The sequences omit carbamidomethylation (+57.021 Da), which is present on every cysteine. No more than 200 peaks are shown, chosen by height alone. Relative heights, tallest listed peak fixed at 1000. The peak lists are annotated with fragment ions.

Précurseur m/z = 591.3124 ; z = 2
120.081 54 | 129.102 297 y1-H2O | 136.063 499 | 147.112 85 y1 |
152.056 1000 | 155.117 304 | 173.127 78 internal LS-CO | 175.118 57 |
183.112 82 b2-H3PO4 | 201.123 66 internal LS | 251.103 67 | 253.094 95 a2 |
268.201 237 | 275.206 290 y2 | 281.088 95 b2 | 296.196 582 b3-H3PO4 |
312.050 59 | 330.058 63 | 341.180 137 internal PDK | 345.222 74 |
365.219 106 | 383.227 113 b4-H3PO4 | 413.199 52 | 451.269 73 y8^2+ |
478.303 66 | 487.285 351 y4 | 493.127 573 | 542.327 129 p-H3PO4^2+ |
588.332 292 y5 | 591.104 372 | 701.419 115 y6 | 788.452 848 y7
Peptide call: S[Phospho]LLSLTPDKK (99%)
Modifications: phosphorylation on S1 | Molecular formula: C49H89N12O19P | Mass error: -0.2 ppm | Protein: Protein FAM83B (FAM83B, Q5T0W9) | Residues whose order the peaks leave open: S1-L2, P7-D8

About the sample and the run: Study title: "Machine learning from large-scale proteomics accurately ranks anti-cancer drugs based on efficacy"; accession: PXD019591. The sample was sourced from Homo sapiens. Sample conditions: material: cancer cell line. Protease used: trypsin. Spectrometer: Q Exactive Plus.